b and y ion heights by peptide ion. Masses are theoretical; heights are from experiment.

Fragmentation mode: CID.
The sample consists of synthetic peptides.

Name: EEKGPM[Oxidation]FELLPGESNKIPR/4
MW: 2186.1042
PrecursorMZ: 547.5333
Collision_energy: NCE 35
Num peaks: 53
171.788 1 y4^3
175.119 2 y1
193.132 1 y3^2
194.097 1 b3^2
222.608 1 b4^2
257.179 1 y4^2
259.092 1 b2
271.134 1 b5^2
272.172 5 y2
281.828 1 y7^3
314.200 1 y5^2
333.186 35 y9^3
344.652 1 b6^2
357.716 2 y6^2
370.880 8 y10^3
385.256 2 y3
387.187 1 b3
408.575 2 y11^3
418.186 1 b7^2
422.238 2 y7^2
450.749 10 y8^2
482.708 3 b8^2
513.351 3 y4
539.250 10 b9^2
541.262 1 b5
555.817 45 y10^2
581.975 4 y15^3
595.792 8 b10^2
600.982 5 y16^3
612.359 100 y11^2
627.394 3 y5
639.320 3 b17^3
643.680 13 y17^3
644.318 13 b11^2
672.829 2 b12^2
676.880 18 y12^2
686.694 3 y18^3
688.297 1 b6
714.426 3 y6
737.350 1 b13^2
750.414 46 y13^2
835.365 1 b7
843.468 1 y7
872.459 1 y15^2
900.490 1 y8
958.477 1 b17^2
964.408 1 b8
997.543 1 y9
1029.538 1 y18^2
1077.492 1 b9
1110.627 1 y10
1190.576 1 b10
1287.629 1 b11

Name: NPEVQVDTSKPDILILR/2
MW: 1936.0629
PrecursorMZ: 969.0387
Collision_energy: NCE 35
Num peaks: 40
288.203 2 y2
341.146 9 b3
401.287 4 y3
440.214 12 b4
484.319 1 y8^2
514.371 9 y4
568.273 10 b5
578.358 1 y10^2
598.301 1 b11^2
627.455 40 y5
635.872 3 y11^2
667.341 16 b6
685.406 5 y12^2
712.357 1 b13^2
742.482 7 y6
749.435 9 y13^2
782.368 15 b7
798.970 45 y14^2
825.441 2 b15^2
839.535 100 y7
863.491 20 y15^2
881.983 1 b16^2
883.416 8 b8
912.017 43 y16^2
967.630 1 y8
970.448 1 b9
1054.662 28 y9
1098.543 8 b10
1155.710 52 y10
1195.595 2 b11
1270.737 75 y11
1310.622 18 b12
1369.805 41 y12
1423.706 5 b13
1497.864 32 y13
1536.790 4 b14
1596.932 10 y14
1649.875 3 b15
1725.974 2 y15
1762.958 6 b16

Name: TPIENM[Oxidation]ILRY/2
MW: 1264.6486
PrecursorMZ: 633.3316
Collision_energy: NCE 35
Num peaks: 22
182.081 1 y1
199.108 4 b2
312.192 10 b3
338.182 32 y2
356.197 2 y5^2
413.218 4 y6^2
441.234 15 b4
451.266 18 y3
534.281 24 y8^2
542.795 100 b9^2
555.277 6 b5
564.350 13 y4
582.808 61 y9^2
702.313 4 b6
711.386 9 y5
815.397 6 b7
825.429 34 y6
928.481 9 b8
954.471 31 y7
1067.555 18 y8
1084.582 4 b9
1164.608 1 y9

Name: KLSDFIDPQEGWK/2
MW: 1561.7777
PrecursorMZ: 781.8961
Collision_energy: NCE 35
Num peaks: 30
242.186 1 b2
329.218 1 b3
333.192 1 y2
390.214 6 y3
410.216 1 b7^2
430.201 1 y7^2
444.245 11 b4
519.256 3 y4
522.772 1 b9^2
560.277 1 y9^2
587.293 1 b10^2
591.314 4 b5
647.315 1 y5
661.307 1 y11^2
704.398 12 b6
708.843 1 b12^2
717.849 1 y12^2
744.367 100 y6
819.425 77 b7
859.394 19 y7
916.477 1 b8
972.479 10 y8
1044.536 3 b9
1119.547 21 y9
1173.579 8 b10
1230.600 4 b11
1234.574 4 y10
1321.606 18 y11
1416.679 5 b12
1434.690 7 y12

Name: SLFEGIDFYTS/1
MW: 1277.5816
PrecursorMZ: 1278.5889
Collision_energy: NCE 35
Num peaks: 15
370.161 1 y3
477.234 3 b4
517.229 2 y4
534.256 3 b5
632.256 2 y5
647.340 12 b6
745.340 3 y6
762.367 19 b7
802.362 8 y7
909.435 52 b8
931.404 15 y8
1072.499 100 b9
1078.473 22 y9
1173.546 65 b10
1191.557 1 y10

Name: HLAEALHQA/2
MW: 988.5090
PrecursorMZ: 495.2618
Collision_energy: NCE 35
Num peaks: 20
218.114 6 y2
226.119 1 b4^2
251.150 43 b2
270.150 1 y5^2
322.187 3 b3
355.172 10 y3
370.190 1 y7^2
386.709 13 b7^2
426.732 1 y8^2
450.738 100 b8^2
451.230 100 b4
468.257 4 y4
522.267 6 b5
539.294 6 y5
635.351 14 b6
668.336 8 y6
739.373 62 y7
772.410 25 b7
852.457 11 y8
900.469 1 b8

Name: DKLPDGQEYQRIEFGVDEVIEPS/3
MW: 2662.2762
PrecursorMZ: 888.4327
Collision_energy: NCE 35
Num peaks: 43
285.150 1 b5^2
332.145 2 y3
357.213 1 b3
377.690 1 b7^2
442.211 1 b8^2
445.229 1 y4
454.266 1 b4
544.298 1 y5
569.293 1 b5
626.314 1 b6
673.340 2 y6
722.365 2 b12^2
745.380 1 y13^2
754.373 1 b7
786.886 3 b13^2
788.367 2 y7
809.410 2 y14^2
860.420 16 b14^2
938.465 5 b16^2
944.457 1 y9
955.463 1 y16^2
995.979 2 b17^2
1019.492 2 y17^2
1046.479 1 b9
1048.003 1 y18^2
1060.500 4 b18^2
1091.526 1 y10
1105.516 2 y19^2
1110.034 14 b19^2
1154.042 1 y20^2
1166.576 23 b20^2
1174.537 1 b10
1210.584 1 y21^2
1220.568 1 y11
1231.098 100 b21^2
1274.632 1 y22^2
1279.624 1 b22^2
1330.639 1 b11
1333.652 1 y12
1443.723 1 b12
1489.753 1 y13
1572.765 1 b13
1780.875 1 y15

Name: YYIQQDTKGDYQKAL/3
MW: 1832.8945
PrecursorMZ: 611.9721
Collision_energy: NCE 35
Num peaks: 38
203.139 1 y2
230.150 1 y4^2
311.682 1 y5^2
327.134 16 b2
331.234 1 y3
369.195 1 y6^2
397.706 1 y7^2
440.218 3 b3
459.293 1 y4
461.753 1 y8^2
512.277 15 y9^2
520.756 1 b8^2
549.267 1 b9^2
568.277 8 b4
569.791 5 y10^2
622.356 2 y5
633.820 10 y11^2
696.335 1 b5
697.849 25 y12^2
737.383 3 y6
752.341 1 b12^2
754.391 100 y13^2
794.404 4 y7
811.362 4 b6
816.389 6 b13^2
835.923 12 y14^2
851.907 9 b14^2
912.410 1 b7
922.499 1 y8
1023.547 1 y9
1040.505 1 b8
1097.526 1 b9
1138.574 1 y10
1212.553 1 b10
1266.632 1 y11
1375.616 1 b11
1503.675 1 b12
1507.775 1 y13

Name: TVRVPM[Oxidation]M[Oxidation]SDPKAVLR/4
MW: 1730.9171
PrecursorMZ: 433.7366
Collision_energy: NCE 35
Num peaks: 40
175.119 1 y1
179.116 1 b3^2
194.139 1 y3^2
201.123 3 b2
228.490 1 y6^3
228.650 1 b4^2
277.176 1 b5^2
288.203 1 y2
293.705 1 y5^2
295.843 1 y8^3
342.232 100 y6^2
344.855 1 y9^3
350.694 1 b6^2
357.224 3 b3
387.271 1 y3
393.867 1 y10^3
424.212 4 b7^2
425.546 1 b11^3
426.218 1 y11^3
443.261 1 y8^2
456.293 6 b4
458.309 5 y4
459.241 1 y12^3
467.728 1 b8^2
511.274 28 y13^3
519.942 1 b14^3
525.241 85 b9^2
544.297 3 y14^3
553.346 1 b5
573.768 1 b10^2
586.404 1 y5
590.297 1 y10^2
637.815 1 b11^2
638.823 1 y11^2
673.334 1 b12^2
683.456 1 y6
700.381 1 b6
722.868 1 b13^2
779.410 1 b14^2
1049.475 1 b9

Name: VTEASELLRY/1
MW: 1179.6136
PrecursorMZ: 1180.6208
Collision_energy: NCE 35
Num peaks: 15
330.166 1 b3
338.182 1 y2
401.203 8 b4
451.266 3 y3
488.235 1 b5
564.350 29 y4
617.278 4 b6
693.393 4 y5
730.362 6 b7
780.425 6 y6
843.446 4 b8
851.462 100 y7
980.505 6 y8
999.547 49 b9
1081.552 2 y9